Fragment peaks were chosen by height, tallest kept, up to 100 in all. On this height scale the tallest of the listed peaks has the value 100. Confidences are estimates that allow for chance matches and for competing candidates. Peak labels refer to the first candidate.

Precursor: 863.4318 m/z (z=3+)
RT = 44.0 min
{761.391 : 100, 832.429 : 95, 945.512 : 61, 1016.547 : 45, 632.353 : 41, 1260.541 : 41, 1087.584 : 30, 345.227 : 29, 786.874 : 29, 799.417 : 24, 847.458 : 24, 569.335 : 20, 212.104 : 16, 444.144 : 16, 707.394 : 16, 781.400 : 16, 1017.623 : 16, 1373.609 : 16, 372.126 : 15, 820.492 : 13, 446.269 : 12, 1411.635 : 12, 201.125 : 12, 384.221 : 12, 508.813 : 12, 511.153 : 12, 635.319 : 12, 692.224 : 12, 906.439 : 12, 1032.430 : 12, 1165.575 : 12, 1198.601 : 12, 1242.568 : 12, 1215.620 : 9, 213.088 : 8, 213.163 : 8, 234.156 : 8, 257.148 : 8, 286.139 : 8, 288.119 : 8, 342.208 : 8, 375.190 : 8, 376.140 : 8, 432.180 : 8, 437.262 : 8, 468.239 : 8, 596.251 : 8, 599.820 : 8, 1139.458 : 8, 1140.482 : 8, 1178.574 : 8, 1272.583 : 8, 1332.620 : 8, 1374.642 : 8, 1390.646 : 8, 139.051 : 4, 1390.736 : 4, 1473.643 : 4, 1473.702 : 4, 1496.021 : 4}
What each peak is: y3 (345.227); y4 (446.269); y5 (632.353); y6 (761.391); y7 (832.429); y8 (945.512); y9 (1016.547); y10 (1087.584); b2 (213.163); b5 (569.335); b7 (799.417); b12 (1260.541); y11-17 (1198.601); y11-17^2+ (599.820); b7-18 (781.400); internal IQAA (384.221)
Candidates:
1) VIELNTESDGSDIQAALAEWTGLR (99%)
Monoisotopic mass: 2587.2766 Da | Precursor mass error: -1.2 ppm | Bonds covered: 12 of 23 | Source protein: Glutaredoxin like (CEY00_Acc05661, A0A2R6RK09) | Location: 42-65 | Observed mass: 2587.274 Da | Residues the ladder does not order: V1-I2, E3-N5, T6-E7, S8-D12, I13-Q14, G22-R24

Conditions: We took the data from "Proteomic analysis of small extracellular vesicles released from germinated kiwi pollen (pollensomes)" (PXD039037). Taxon: Actinidia chinensis. Extracellular vesicles (pollensomes) were isolated from the medium of kiwi pollen germinated in vitro and profiled by proteomics. The aim was to characterise the vesicle proteome and its markers such as ALIX homolog. EVs pelleted by ultracentrifugation (100000 g) from germination medium, lysed in RIPA, S-trap trypsin digestion, RP-HPLC (C18 microflow) on TripleTOF 6600+, data-dependent acquisition (Top 30). Sample conditions: material: extracellular vesicles from pollen; treatment: germinated pollen; medium: germination medium (10% sucrose, boric acid, calcium nitrate). Proteolysis was carried out with trypsin. Instrument for these spectra: TripleTOF 6600.